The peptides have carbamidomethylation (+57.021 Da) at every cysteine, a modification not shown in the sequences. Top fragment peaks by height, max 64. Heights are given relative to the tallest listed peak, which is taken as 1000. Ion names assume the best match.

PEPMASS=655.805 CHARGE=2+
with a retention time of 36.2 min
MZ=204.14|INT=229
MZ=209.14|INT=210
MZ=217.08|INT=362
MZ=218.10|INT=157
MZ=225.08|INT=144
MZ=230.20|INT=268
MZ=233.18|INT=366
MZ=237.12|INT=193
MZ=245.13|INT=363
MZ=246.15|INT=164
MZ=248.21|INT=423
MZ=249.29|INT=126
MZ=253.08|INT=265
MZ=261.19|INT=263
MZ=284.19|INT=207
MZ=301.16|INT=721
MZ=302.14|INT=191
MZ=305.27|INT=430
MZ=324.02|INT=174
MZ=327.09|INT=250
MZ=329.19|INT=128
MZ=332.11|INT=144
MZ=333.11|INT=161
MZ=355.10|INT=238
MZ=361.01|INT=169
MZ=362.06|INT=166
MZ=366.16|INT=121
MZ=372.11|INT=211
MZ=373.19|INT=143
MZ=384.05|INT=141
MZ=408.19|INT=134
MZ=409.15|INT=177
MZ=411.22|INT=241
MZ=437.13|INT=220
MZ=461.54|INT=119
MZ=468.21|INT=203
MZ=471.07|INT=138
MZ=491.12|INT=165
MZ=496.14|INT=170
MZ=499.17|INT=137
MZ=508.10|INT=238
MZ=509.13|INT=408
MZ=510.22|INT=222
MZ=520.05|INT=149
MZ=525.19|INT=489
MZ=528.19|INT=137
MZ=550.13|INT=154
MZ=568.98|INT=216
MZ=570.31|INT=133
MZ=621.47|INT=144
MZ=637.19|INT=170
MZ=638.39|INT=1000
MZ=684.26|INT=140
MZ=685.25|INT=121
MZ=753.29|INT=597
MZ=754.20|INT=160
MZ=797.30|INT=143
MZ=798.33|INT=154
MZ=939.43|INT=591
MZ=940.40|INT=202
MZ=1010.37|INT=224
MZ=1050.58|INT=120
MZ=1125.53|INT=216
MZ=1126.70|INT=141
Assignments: y2 +GK (204.14); y3 +T (305.27); y4 +Y (468.21); y5 +G (525.19); y6 +L (638.39); y7 +D (753.29); y8 +W (939.43); y9 +A (1010.37); y10 +D (1125.53); b3 +AND (301.16); b4 +A (372.11); b3-NH3 (284.19); b4-NH3 (355.10); y7 M+1 (754.20); y8 M+1 (940.40); y10 M+1 (1126.70)
Best hit: ANDAWDLGYTGK
Assignment confidence: very strong
PTMs: none
Chemical formula: C58H83N15O20
Explained intensity: 39%
Backbone bonds with an ion: 9 of 11
Protein match: Minor extracellular protease Vpr (vpr, P29141)
Organism: Bacillus subtilis
Observed mass: 1309.595 Da
Specificity: one end was not made by the enzyme
Order not fixed by the main ion series: A1-N2, G11-K12

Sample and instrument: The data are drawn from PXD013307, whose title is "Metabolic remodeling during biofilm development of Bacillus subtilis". Species: Bacillus subtilis subsp. subtilis NCIB 3610 = ATCC 6051 = DSM 10. Sample details: strain: NCIB 3610; material: pellicle biofilm cells; time: 32 h. The proteins underwent trypsin digestion. The experiment used HCD for fragmentation. Fragments were measured at unit resolution, so match them within 0.5 m/z.